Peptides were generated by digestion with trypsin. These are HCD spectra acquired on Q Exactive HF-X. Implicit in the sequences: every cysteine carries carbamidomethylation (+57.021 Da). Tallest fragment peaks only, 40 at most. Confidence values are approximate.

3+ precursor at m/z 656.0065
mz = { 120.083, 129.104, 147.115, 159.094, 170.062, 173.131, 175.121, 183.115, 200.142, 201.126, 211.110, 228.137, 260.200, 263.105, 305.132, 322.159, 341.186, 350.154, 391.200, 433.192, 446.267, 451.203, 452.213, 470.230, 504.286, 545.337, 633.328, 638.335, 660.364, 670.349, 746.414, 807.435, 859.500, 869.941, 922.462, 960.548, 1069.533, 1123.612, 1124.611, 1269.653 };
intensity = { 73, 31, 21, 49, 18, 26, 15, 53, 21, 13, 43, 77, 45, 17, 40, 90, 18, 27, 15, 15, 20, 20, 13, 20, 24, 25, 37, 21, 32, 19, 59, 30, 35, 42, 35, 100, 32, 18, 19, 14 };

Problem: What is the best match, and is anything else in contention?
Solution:
- LNPDKESIFDFDVADIK | 0.99

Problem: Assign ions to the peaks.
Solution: 147.12 y(1); 260.20 y(2); 446.27 y(4); 545.34 y(5); 660.36 y(6); 807.44 y(7); 922.46 y(8); 1069.53 y(9); 1269.65 y(11); 869.94 y(15) 2+; 228.14 b(2); 129.10 y(1)-H2O; 211.11 b(2)-NH3; 200.14 a(2); 341.19 PDK internal; 470.23 PDKE internal; 670.35 PDKESI internal; 120.08 imm(F)

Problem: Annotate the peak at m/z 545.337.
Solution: That's y(5) at m/z 545.337, in other words the last 5 residues (VADIK), charge 1+.